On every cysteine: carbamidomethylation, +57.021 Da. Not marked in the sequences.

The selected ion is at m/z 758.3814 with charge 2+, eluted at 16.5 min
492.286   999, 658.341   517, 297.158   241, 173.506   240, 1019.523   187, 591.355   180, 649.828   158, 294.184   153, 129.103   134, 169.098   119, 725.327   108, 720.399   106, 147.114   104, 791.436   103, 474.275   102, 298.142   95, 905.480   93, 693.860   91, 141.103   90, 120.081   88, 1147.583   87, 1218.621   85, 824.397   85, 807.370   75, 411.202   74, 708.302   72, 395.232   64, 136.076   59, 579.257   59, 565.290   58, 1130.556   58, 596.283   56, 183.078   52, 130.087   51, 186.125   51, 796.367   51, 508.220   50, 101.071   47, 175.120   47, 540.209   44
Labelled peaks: 101.07 Imm-Q, 120.08 Imm-F, 129.10 y1-H2O, 130.09 y1-NH3, 141.10 internal AP-CO, 147.11 y1, 169.10 internal AP, 183.08 b2-H2O, 294.18 y2, 297.16 internal PAQ, 298.14 b3, 395.23 y3, 411.20 internal PAQN, 474.28 y4-H2O, 492.29 y4, 565.29 y10-H2O(2+), 591.36 y5, 596.28 internal PAQNNA, 649.83 y12-NH3(2+), 658.34 y12(2+), 693.86 y13(2+), 708.30 b7-NH3, 720.40 y6, 725.33 b7, 791.44 y7, 796.37 b8, 905.48 y8, 1019.52 y9, 1130.56 y10-NH3, 1147.58 y10, 1218.62 y11
Call: (+42.01)-SAPAQNNAEVPTFK - confident, 99%
Modifications: acetylation on the N-terminus
Elemental formula: C66H102N18O23
Calculated monoisotopic mass: 1514.7365 Da
Source protein: GTP-binding nuclear protein GSP2/CNR2 (GSP2, P32836)
Residues: 2-15
Protein's organism: Saccharomyces cerevisiae
Neutral mass: 1514.748 Da

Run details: The sample was taken from Saccharomyces cerevisiae. Sample details: method: nano C18 LC, Orbitrap Fusion DDA, label-free. enzyme=trypsin. Fragmentation was done with HCD.